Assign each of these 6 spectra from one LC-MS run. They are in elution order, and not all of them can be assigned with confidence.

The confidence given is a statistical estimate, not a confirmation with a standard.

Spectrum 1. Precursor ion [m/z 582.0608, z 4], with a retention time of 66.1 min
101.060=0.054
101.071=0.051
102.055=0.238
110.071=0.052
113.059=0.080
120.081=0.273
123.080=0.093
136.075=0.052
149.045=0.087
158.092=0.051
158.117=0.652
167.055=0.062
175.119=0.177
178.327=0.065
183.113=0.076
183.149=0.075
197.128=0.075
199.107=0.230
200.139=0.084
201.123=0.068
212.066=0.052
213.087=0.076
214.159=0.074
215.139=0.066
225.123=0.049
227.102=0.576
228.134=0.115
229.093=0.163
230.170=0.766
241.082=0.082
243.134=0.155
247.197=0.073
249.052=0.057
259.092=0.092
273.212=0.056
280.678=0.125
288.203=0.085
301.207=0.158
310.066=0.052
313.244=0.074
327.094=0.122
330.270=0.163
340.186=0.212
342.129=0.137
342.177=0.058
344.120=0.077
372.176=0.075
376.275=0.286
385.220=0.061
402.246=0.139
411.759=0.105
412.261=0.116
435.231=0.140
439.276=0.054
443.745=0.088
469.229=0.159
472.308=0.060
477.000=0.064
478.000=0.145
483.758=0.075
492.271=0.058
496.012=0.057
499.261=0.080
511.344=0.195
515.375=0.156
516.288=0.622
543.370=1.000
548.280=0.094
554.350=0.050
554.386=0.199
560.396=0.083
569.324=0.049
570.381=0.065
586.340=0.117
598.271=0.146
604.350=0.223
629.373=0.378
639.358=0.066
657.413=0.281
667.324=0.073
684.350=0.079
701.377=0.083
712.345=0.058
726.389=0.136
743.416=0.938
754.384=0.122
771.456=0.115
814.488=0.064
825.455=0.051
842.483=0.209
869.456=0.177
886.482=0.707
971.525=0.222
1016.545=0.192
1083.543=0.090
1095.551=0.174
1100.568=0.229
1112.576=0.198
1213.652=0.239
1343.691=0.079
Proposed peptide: [TMT6plex]-IK[Lactyl]NNDPELEEVNLNNIR, probability 75%
Neutral mass: 2324.214 Da
Annotated peaks: 102.055 is E immonium, 158.092 is y1-NH3, 175.119 is y1, 199.107 is internal PE-CO, 200.139 is internal NL-CO, 213.087 is internal DP, 215.139 is internal EL-CO, 225.123 is internal EL-H2O, 227.102 is internal PE, 228.134 is internal NL, 229.093 is internal NN, 230.170 is tag ion, 241.082 is internal EE-H2O, 243.134 is internal EL, 259.092 is internal EE, 288.203 is y2, 340.186 is internal PEL, 342.129 is internal DPE, 342.177 is internal NLN, 344.120 is internal NND, 372.176 is internal ELE, 385.220 is y3-NH3, 402.246 is y3, 435.231 is b5-NH3^2+, 443.745 is b5^2+, 469.229 is internal PELE, 483.758 is b6-NH3^2+, 492.271 is b6^2+, 499.261 is y4-NH3, 515.375 is a2, 516.288 is y4, 543.370 is b2, 548.280 is b7-NH3^2+, 598.271 is internal PELEE, 629.373 is y5, 657.413 is b3, 726.389 is y6-NH3, 743.416 is y6, 771.456 is b4, 825.455 is y7-NH3, 842.483 is y7, 869.456 is b5-NH3, 886.482 is b5, 971.525 is y8, 1083.543 is y9-NH3, 1095.551 is b7-NH3, 1100.568 is y9, 1112.576 is b7, 1213.652 is y10

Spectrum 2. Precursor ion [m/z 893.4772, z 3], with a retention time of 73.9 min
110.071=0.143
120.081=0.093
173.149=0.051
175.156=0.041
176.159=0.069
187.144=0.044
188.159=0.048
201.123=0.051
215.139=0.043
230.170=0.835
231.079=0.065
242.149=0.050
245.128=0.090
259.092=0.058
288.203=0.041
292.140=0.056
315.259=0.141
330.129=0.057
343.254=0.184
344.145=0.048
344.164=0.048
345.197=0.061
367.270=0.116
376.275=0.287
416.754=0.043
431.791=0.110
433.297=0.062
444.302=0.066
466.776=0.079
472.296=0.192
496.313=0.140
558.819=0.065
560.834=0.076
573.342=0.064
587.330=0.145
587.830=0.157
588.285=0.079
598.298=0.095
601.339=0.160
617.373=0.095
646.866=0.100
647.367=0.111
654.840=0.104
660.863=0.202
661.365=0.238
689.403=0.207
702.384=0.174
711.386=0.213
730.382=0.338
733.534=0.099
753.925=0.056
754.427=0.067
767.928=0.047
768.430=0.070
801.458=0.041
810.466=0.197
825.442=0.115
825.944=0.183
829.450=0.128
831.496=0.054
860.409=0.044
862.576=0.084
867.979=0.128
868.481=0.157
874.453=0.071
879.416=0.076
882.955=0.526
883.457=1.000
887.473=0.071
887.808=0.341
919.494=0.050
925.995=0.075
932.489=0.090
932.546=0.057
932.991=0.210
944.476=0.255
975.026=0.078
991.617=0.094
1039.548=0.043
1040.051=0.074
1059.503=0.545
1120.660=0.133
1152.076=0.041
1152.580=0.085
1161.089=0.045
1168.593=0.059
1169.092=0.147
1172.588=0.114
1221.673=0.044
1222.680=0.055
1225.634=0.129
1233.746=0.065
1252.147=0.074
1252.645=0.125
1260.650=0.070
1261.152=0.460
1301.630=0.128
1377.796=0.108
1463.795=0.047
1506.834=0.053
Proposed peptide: [TMT6plex]-LEQQTDDLEGSLEQ[Deamidated]EK[TMT6plex]K[TMT6plex], probability 99%
Explained intensity: 38%
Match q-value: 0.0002
Neutral mass: 2677.410 Da
Annotated peaks: 230.170 is tag ion, 315.259 is a1, 343.254 is b1, 344.145 is internal DDL, 367.270 is y2^2+, 376.275 is y1, 431.791 is y3^2+, 444.302 is a2, 472.296 is b2, 496.313 is y4^2+, 560.834 is y5^2+, 617.373 is y6^2+, 689.403 is y8^2+, 711.386 is b4-NH3, 733.534 is y2, 753.925 is y9^2+, 754.427 is y9^2+ isotope, 801.458 is y10-H2O^2+, 810.466 is y10^2+, 862.576 is y3, 867.979 is y11^2+, 868.481 is y11^2+ isotope, 887.473 is precursor-H2O^3+, 887.808 is precursor-NH3^3+, 991.617 is y4, 1040.051 is y14^2+, 1120.660 is y5, 1152.076 is b16^2+, 1152.580 is b16^2+ isotope, 1168.593 is y16^2+, 1169.092 is y16^2+ isotope, 1172.588 is b8, 1233.746 is y6, 1301.630 is b9, 1377.796 is y8, 1506.834 is y9

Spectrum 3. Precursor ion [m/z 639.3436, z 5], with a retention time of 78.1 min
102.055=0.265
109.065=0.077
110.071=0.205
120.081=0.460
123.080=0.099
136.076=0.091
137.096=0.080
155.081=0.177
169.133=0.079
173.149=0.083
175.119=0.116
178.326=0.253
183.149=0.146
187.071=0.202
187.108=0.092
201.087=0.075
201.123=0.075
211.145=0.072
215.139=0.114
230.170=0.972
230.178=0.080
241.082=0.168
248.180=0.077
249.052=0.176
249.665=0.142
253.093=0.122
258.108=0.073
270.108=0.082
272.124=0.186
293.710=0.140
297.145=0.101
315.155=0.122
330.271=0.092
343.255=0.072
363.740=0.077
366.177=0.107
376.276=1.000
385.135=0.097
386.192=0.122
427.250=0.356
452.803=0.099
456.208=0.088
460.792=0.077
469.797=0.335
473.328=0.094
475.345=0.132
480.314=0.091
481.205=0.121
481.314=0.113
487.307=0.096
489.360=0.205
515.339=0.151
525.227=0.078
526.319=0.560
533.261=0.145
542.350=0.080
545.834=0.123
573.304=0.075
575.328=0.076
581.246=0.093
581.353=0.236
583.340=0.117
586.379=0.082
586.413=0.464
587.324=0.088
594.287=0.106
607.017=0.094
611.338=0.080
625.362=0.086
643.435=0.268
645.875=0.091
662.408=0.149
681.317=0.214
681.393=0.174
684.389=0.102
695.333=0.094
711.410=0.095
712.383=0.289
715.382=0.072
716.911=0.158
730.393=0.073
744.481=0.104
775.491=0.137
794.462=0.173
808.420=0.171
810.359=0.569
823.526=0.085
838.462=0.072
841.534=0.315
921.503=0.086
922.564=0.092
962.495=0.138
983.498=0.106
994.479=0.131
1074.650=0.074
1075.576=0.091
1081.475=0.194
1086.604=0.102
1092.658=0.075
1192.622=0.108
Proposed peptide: [TMT6plex]-NT[Phospho]VGEVGDVITIQ[Deamidated]VHDIPGPPTGPIK[TMT6plex], probability 60%; [TMT6plex]-NT[Phospho]VGEVGDVITIQVHDIPGPPTGPIK[TMT6plex] isolated at M+1, probability 30%
The extra dalton could be deamidation or an isotope peak.
Neutral mass: 3191.682 Da
Annotated peaks (first sequence): 102.055 is E immonium, 110.071 is H immonium, 230.170 is tag ion, 272.124 is internal VGD, 293.710 is y3^2+, 363.740 is y5-H2O^2+, 366.177 is internal Q[Deamidated]VH, 376.276 is y1, 427.250 is b2-H3PO4, 460.792 is y7-H2O^2+, 469.797 is y7^2+, 481.205 is internal Q[Deamidated]VHD, 489.360 is y2, 525.227 is b2, 526.319 is b3-H3PO4, 583.340 is b4-H3PO4, 586.413 is y3, 643.435 is y4, 681.317 is b4, 712.383 is b5-H3PO4, 744.481 is y5, 810.359 is b5, 823.526 is y6-H2O, 841.534 is y6, 983.498 is b8-H3PO4, 994.479 is b16^2+, 1074.650 is y9-H2O, 1081.475 is b8, 1092.658 is y9

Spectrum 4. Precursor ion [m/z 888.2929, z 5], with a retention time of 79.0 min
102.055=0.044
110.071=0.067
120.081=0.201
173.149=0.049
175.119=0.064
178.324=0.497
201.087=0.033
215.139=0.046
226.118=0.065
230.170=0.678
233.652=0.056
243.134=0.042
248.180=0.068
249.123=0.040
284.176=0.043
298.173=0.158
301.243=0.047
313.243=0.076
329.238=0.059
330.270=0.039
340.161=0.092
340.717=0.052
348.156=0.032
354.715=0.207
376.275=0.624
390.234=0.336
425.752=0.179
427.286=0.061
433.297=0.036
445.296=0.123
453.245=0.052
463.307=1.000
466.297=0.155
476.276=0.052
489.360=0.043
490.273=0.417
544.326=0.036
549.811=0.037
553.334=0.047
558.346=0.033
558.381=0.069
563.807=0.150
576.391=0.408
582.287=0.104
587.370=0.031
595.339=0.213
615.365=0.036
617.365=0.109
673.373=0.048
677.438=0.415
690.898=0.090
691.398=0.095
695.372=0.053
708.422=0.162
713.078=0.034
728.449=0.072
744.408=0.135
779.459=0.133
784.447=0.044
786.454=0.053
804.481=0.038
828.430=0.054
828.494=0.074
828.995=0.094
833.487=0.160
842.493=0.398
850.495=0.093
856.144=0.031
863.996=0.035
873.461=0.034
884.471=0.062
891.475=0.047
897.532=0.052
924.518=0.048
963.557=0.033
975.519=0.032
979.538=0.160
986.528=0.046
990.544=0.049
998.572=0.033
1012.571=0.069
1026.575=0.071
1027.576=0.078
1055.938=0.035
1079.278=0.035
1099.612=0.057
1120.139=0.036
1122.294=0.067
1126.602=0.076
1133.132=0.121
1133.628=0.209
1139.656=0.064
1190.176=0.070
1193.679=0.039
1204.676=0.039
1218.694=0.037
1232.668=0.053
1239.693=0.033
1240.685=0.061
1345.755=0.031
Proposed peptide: [TMT6plex]-VHELAAEFISK[TMT6plex]PQN[Deamidated]LEILEGEK[TMT6plex]AEFVC[Methylthio]TISK[TMT6plex] isolated at M+1, probability 55%; [TMT6plex]-VHELAAEFISK[TMT6plex]PQNLEILEGEK[TMT6plex]AEFVC[Methylthio]TISK[TMT6plex] isolated at M+2, probability 20%; [TMT6plex]-VHELAAEFISK[TMT6plex]PQ[Deamidated]NLEILEGEK[TMT6plex]AEFVC[Methylthio]TISK[TMT6plex] isolated at M+1, probability 15%
The extra dalton could be deamidation or an isotope peak.
Neutral mass: 4436.428 Da (M+1 peak)
Annotated peaks (first sequence): 102.055 is E immonium, 110.071 is H immonium, 120.081 is F immonium, 201.087 is internal AE, 215.139 is internal TI, 226.118 is internal PQ, 230.170 is tag ion, 233.652 is b2^2+, 243.134 is internal EL, 298.173 is b3^2+, 301.243 is a1, 329.238 is b1, 348.156 is internal AEF, 354.715 is b4^2+, 376.275 is y1, 390.234 is b5^2+, 425.752 is b6^2+, 445.296 is y2-H2O, 463.307 is y2, 466.297 is b2, 490.273 is b7^2+, 544.326 is internal GEK[TMT6plex], 558.346 is internal EK[TMT6plex]A, 558.381 is y3-H2O, 563.807 is b8^2+, 576.391 is y3, 595.339 is b3, 615.365 is internal GEK[TMT6plex]A, 673.373 is internal EGEK[TMT6plex], 677.438 is y4, 708.422 is b4, 713.078 is b15^3+, 779.459 is b5, 833.487 is b11-H2O^2+, 842.493 is b11^2+, 850.495 is b6, 979.538 is b7, 1012.571 is b14^2+, 1079.278 is b23^3+, 1122.294 is b24^3+, 1126.602 is b8, 1133.628 is b16^2+, 1190.176 is b17^2+, 1239.693 is b9

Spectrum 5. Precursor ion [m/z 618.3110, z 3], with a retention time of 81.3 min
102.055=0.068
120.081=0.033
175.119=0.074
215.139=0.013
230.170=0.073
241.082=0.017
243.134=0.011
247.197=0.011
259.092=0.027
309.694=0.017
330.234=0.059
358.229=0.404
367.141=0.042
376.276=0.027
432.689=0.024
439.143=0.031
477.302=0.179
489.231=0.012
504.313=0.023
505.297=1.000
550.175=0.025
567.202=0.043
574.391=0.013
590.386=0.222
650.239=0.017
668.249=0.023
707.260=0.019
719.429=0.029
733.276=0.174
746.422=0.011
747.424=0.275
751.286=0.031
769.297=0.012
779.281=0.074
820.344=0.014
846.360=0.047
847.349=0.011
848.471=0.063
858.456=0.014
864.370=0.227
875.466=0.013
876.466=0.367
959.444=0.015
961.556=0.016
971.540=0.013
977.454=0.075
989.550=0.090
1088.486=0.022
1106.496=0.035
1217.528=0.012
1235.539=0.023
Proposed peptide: [TMT6plex]-QFLEELLT[Dehydrated]TQC[Methylthio]DR, probability 75%; [TMT6plex]-QFLEELLTT[Dehydrated]QC[Methylthio]DR, probability 10%
The doubt is over which residue is modified.
Neutral mass: 1851.911 Da
Annotated peaks (first sequence): 102.055 is E immonium, 120.081 is F immonium, 175.119 is y1, 215.139 is internal LE-CO, 230.170 is tag ion, 241.082 is internal EE-H2O, 243.134 is internal LE, 259.092 is internal EE, 330.234 is a1, 358.229 is b1, 367.141 is y6-H2O^2+, 432.689 is y7^2+, 439.143 is y3, 477.302 is a2, 489.231 is y8^2+, 505.297 is b2, 550.175 is y4-NH3, 567.202 is y4, 590.386 is a3, 650.239 is y5-H2O, 668.249 is y5, 719.429 is a4, 733.276 is y6-H2O, 747.424 is b4, 751.286 is y6, 846.360 is y7-H2O, 847.349 is y7-NH3, 848.471 is a5, 858.456 is b5-H2O, 864.370 is y7, 876.466 is b5, 959.444 is y8-H2O, 961.556 is a6, 971.540 is b6-H2O, 977.454 is y8, 989.550 is b6, 1088.486 is y9-H2O, 1106.496 is y9, 1217.528 is y10-H2O, 1235.539 is y10

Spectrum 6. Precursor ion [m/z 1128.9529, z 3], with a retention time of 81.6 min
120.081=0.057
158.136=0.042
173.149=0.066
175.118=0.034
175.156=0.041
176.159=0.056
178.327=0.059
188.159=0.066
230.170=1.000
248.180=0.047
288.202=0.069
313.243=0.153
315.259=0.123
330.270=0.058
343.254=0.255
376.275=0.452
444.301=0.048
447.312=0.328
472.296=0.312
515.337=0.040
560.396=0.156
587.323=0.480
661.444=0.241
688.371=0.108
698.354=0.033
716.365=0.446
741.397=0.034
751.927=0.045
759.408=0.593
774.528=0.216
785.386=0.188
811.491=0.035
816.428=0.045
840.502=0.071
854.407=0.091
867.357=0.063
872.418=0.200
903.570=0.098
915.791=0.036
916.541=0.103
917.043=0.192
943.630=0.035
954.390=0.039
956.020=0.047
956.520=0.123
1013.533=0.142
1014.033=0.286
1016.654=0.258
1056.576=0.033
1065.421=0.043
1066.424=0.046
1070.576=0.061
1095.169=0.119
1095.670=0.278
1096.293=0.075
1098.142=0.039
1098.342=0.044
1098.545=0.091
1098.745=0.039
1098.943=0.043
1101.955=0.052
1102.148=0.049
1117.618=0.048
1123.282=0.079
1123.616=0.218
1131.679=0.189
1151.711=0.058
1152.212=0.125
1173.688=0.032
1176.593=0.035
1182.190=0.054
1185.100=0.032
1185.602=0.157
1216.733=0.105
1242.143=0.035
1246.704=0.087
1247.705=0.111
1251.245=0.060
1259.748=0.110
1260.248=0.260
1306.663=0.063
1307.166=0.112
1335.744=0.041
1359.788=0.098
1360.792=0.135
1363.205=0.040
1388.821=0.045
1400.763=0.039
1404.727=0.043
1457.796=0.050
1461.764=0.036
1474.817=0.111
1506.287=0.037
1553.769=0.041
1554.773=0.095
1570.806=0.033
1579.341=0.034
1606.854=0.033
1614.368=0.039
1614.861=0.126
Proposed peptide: [TMT6plex]-LEDEC[Trioxidation]SELK[TMT6plex]K[TMT6plex]DIDDLELTLAK[TMT6plex], probability 90%
Explained intensity: 66%
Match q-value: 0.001
Neutral mass: 3383.837 Da
Annotated peaks: 230.170 is tag ion, 315.259 is a1, 343.254 is b1, 376.275 is y1, 444.301 is a2, 447.312 is y2, 472.296 is b2, 560.396 is y3, 587.323 is b3, 661.444 is y4, 688.371 is a4, 698.354 is b4-H2O, 716.365 is b4, 774.528 is y5, 867.357 is b5, 903.570 is y6, 916.541 is y12^2+, 917.043 is y12^2+ isotope, 943.630 is internal LK[TMT6plex]K[TMT6plex]D, 954.390 is b6, 956.020 is b10^2+, 1013.533 is b11^2+, 1014.033 is b11^2+ isotope, 1016.654 is y7, 1065.421 is b7-H2O, 1066.424 is b7-H2O isotope, 1095.169 is y13^2+, 1095.670 is y13^2+ isotope, 1123.282 is precursor-NH3^3+, 1123.616 is precursor-NH3^3+ isotope, 1131.679 is y8, 1151.711 is y14^2+, 1152.212 is y14^2+ isotope, 1176.593 is b14-NH3^2+, 1185.100 is b14^2+, 1246.704 is y9, 1247.705 is y9 isotope, 1251.245 is y16-NH3^2+, 1259.748 is y16^2+, 1260.248 is y16^2+ isotope, 1359.788 is y10, 1360.792 is y10 isotope, 1404.727 is b18-NH3^2+, 1457.796 is y11-NH3, 1474.817 is y11, 1553.769 is b9

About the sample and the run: The material is from Mus musculus. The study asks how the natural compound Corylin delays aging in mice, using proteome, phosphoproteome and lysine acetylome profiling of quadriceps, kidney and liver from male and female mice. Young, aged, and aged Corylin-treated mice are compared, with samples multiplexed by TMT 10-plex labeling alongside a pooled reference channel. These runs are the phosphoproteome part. Sample conditions: strain: C57BL/6J; material: quadriceps muscle; extract: TiO2 phosphopeptide enrichment (acetyl-lysine flow-through); sex: female; mixed groups: young, aged, aged + Corylin, pooled reference. The protease here was trypsin. Instrument | Orbitrap Fusion Lumos.